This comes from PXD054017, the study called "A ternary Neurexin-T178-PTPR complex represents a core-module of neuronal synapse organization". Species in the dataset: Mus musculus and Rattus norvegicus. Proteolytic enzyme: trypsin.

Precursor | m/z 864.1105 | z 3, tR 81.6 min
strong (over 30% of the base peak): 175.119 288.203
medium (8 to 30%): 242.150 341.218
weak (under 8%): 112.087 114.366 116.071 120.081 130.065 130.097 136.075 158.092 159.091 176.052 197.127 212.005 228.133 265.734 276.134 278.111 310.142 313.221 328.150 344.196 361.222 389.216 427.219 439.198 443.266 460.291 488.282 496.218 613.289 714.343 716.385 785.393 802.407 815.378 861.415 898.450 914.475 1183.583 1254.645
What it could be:
- AGLVFPTEVWTALLNYGYVGC(triox)IR [toss-up, 40%]
- other [toss-up, 60%]
Precursor neutral mass: 2589.310 Da
Identified fragments: y1 = 175.119 | y2 = 288.203 | b3 = 242.150 | b4 = 341.218 | a4 = 313.221 | a5 = 460.291 | Y immonium = 136.075 | b5 = 488.282 | F immonium = 120.081 | y4 = 496.218 | int(PTEV) = 427.219 | y1-NH3 = 158.092 | int(PTE) = 328.150 | W immonium = 159.091 | int(VFP) = 344.196 | int(PTEVWT) = 714.343 | y3 = 439.198 | int(PTE-H2O) = 310.142 | b12-H2O = 1254.645 | y7 = 815.378 | int(LN) = 228.133 | R-NH3 immonium = 112.087